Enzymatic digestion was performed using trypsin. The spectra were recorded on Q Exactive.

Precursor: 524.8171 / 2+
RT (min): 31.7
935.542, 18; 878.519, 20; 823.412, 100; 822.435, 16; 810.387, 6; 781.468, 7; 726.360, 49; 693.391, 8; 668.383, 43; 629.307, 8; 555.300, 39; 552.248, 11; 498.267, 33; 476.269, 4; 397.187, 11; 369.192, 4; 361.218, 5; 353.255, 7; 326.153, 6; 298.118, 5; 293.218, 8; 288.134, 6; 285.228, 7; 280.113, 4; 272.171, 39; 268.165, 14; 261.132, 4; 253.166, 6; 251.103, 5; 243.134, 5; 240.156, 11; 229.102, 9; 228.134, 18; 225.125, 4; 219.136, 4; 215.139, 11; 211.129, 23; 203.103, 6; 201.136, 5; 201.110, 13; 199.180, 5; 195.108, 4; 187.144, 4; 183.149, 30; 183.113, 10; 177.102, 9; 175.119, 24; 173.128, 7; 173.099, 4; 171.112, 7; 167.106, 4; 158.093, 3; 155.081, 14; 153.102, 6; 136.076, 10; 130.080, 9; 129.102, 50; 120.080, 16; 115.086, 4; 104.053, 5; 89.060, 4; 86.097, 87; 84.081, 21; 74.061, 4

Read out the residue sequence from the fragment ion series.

The precursor is at m/z 524.8171, its charge is 2+, and its neutral mass is 1047.620 Da.

From a start of water plus a proton (19.018), the y ions read from the C-terminal end:
y1 175.119: +156.101 = R
y? 361.218: +186.099 = a gap that may be W, or S + V (this step gives no order)
y? 555.300: +194.082 = a gap that may be G + H (this step gives no order)
y? 668.383: +113.083 = L/I
y? 781.468: +113.085 = L/I
y? 878.519: +97.051 = P
y? 935.542: +57.023 = G
MH+ exceeds the last y ion by 113.08, corresponding to L/I

Starting from a proton (1.007), the b series reads from the N-terminus:
b2 171.112: +170.105 = a gap that may be A + V, or G + L/I (this step gives no order)
b3 268.165: +97.053 = P

Together the steps give LGPLL<gap 194.082><gap 186.099>R, with each open stretch written as its mass. L stands for leucine or isoleucine, which have the same mass.

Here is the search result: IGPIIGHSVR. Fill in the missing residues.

GH weighs 194.080, for the gap of 194.082.
SV weighs 186.100, for the gap of 186.099.
Its calculated mass is 1047.619 Da, and the precursor gives 1047.620.

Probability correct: 99%
Assignments: {"imm L/I": 86.097, "b(2)-H2O": 153.102, "y(1)-NH3": 158.093, "b(2)": 171.112, "y(1)": 175.119, "b(3)": 268.165, "y(3)": 361.218, "y(5)": 555.300, "y(6)": 668.383, "y(7)": 781.468, "y(8)": 878.519, "y(9)": 935.542}